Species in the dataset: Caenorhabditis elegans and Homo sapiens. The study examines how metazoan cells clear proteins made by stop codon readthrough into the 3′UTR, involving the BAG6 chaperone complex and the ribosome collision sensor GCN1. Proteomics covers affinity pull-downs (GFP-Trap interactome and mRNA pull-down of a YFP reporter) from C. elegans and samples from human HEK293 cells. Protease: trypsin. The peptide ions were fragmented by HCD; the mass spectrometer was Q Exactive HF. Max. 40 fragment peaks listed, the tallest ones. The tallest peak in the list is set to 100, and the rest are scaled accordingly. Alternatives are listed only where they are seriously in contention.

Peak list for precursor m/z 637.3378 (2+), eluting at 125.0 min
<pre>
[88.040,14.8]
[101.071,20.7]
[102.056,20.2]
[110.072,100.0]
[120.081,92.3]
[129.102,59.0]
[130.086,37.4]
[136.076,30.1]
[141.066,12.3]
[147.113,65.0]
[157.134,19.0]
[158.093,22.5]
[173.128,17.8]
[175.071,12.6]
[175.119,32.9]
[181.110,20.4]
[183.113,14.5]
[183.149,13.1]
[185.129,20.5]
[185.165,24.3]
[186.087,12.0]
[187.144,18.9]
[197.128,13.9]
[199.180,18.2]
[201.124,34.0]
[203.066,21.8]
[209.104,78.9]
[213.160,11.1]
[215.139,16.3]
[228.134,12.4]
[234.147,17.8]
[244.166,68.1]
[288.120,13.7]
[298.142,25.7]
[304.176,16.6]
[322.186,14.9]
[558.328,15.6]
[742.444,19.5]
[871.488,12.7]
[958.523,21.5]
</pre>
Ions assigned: y1 +K = 147.113, y2 +P = 244.166, y5 +SNL = 558.328, y7 +AI = 742.444, y8 +E = 871.488, y9 +S = 958.523, b2 +DS = 203.066, y1-H2O = 129.102, y1-NH3 = 130.086, b3-H2O = 298.142, a1 = 88.040, a2 = 175.071, internal-SEA = 288.120, immonium E = 102.056
Putative peptide: DSLSEAISNLPK
Reliability: very high
Mods: none; Molecular formula: C54H92N14O21; Precursor mass error: +3.8 ppm; Backbone bonds with an ion: 7 of 11; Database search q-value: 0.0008; Taxon: Caenorhabditis elegans; Measured neutral mass: 1272.661 Da; Residues the ladder does not order: D1-S2, A6-I7, S8-L10